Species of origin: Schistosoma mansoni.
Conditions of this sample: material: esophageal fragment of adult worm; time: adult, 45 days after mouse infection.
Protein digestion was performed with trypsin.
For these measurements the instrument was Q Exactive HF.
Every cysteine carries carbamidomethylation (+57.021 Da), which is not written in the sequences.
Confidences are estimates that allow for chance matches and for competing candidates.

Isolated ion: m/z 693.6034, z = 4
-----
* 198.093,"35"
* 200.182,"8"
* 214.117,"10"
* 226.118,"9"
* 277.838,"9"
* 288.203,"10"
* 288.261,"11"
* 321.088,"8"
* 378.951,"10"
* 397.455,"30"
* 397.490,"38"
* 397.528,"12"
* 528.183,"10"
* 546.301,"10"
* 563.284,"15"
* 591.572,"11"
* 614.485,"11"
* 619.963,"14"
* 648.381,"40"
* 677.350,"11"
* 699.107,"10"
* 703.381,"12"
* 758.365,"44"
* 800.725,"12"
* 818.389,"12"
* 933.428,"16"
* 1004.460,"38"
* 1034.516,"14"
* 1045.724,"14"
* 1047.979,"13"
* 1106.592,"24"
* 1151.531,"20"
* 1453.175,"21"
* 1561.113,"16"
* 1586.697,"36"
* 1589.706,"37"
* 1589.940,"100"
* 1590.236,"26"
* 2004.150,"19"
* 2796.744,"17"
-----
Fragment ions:
b6+ 648.38
y9+ 1004.46
b10+ 1106.59
y10+ 1151.53
y8+ 933.43
y6+ 703.38
y7+ 818.39
y2+ 288.20
b2+ 214.12
Plausible peptides:
#1 NVAIHLPVDFVTADKFADDANTEIR | fairly confident
PTMs: none
Calculated monoisotopic mass: 2770.3926 Da
Precursor mass error: -2.9 ppm
Intensity explained: 22%
Backbone bonds with an ion: 9 of 24
Observed mass: 2770.384 Da